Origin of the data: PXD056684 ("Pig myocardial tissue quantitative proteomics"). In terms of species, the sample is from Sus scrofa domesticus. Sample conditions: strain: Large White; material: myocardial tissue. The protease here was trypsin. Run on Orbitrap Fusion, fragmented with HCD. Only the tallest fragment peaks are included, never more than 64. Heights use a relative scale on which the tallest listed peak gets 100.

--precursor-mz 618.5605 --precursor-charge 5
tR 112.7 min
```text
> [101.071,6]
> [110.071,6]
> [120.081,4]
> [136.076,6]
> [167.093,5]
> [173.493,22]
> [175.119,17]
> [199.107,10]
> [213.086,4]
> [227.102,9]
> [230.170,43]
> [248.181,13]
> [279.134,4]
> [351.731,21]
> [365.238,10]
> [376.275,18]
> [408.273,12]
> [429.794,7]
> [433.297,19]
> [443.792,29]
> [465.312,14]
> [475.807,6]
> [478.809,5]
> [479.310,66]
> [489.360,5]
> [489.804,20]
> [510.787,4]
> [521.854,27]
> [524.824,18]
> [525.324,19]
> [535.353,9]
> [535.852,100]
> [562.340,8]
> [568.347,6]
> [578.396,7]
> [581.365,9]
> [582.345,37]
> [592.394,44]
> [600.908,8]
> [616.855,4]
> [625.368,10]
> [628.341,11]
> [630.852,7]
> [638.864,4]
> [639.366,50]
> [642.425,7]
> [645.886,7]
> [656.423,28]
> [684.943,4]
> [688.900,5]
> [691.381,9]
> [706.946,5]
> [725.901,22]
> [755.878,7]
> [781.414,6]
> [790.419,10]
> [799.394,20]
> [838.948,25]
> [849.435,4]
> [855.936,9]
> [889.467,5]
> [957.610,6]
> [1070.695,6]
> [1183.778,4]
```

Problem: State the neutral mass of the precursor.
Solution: 3087.766 Da, i.e. (m/z − 1.00728) × 5.

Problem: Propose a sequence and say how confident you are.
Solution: [TMT6plex]-LK[TMT6plex]GEALLQTPEC[Carbamidomethyl]EIK[TMT6plex]EEGK[TMT6plex]
Reliability: very strong, 99%
Other possibilities: nothing close

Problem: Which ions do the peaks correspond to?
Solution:
101.07: Imm-Q
199.11: int(TP)
227.10: int(PE)
230.17: whole tag
376.28: y1
433.30: y2
443.79: b4++
479.31: b5++
524.82: y5++
525.32: y5++ M+1
535.85: b6++
562.34: y3
581.37: y6++
592.39: b7++
645.89: y7++
656.42: b8++
691.38: y4
706.95: b9++
725.90: y8++
781.41: y9-H2O++
790.42: y9++
838.95: y10++
889.47: y11++
957.61: b5
1070.70: b6
1183.78: b7